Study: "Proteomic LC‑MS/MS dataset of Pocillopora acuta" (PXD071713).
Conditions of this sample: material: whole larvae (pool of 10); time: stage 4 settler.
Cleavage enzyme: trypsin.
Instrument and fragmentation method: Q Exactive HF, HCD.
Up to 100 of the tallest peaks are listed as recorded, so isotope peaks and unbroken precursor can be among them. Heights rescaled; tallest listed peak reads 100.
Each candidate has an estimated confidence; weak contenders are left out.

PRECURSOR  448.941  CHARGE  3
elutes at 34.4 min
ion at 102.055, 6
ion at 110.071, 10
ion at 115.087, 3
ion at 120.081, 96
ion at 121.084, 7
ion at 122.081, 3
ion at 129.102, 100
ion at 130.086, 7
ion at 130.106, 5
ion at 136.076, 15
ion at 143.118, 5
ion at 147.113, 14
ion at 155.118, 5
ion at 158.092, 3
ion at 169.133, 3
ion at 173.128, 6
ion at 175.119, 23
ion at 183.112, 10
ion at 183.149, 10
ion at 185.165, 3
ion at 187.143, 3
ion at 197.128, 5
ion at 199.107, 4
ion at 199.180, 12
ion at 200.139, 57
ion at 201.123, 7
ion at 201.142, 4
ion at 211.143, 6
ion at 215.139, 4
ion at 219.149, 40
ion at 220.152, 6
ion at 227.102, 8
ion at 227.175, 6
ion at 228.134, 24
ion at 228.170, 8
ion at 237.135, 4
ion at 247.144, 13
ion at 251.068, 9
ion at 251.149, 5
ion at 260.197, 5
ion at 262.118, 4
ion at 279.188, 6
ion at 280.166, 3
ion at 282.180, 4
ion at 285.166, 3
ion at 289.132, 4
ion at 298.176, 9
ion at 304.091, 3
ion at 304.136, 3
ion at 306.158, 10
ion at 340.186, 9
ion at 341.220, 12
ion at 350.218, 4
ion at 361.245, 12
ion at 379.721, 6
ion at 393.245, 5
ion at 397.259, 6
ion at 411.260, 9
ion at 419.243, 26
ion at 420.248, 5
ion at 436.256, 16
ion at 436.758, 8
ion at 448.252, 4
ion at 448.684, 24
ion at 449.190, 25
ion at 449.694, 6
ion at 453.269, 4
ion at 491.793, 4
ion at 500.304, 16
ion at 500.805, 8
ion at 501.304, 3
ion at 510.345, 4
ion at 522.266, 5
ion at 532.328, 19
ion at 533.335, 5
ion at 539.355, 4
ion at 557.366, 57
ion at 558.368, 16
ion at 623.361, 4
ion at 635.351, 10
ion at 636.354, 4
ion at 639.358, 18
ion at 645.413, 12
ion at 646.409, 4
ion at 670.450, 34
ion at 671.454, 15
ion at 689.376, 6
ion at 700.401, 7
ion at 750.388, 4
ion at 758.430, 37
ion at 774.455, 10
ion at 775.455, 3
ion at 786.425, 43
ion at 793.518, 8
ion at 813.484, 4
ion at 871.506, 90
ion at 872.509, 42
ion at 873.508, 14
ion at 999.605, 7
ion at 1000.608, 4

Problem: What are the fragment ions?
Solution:
- y1 +R, 175.119
- y2 +M, 306.158
- y3 +I, 419.243
- y4 +I, 532.328
- y5 +I, 645.413
- y6 +E, 774.455
- y7 +P, 871.506
- y7^2, 436.256
- y8 +K, 999.605
- y8^2, 500.304
- b2 +VF, 247.144
- b6, 700.401
- b7 +I, 813.484
- y1-17, 158.092
- y2-17, 289.132
- y8-17^2, 491.793
- a2, 219.149
- int(PEI), 340.186
- int(PEII), 453.269
- immonium E, 102.055
- immonium F, 120.081
- immonium F 13C, 121.084
- a2 13C, 220.152
- y3 13C, 420.248
- y7^2 13C, 436.758
- y8^2 13C, 500.805
- y8^2 13C2, 501.304
- y4 13C, 533.335
- y6 13C, 775.455
- y7 13C, 872.509
- y7 13C2, 873.508
- y8 13C, 1000.608

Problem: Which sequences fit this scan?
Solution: VFVKPEIIIMR
Chance of being right: 99%
Alternatives: none
Likely interfering peptide: NLLPVTLK (2+, m/z 449.29): y1 147.113, b2 228.134, y2 260.197, b3 341.220, y3 361.245, y5 557.366, y6 670.450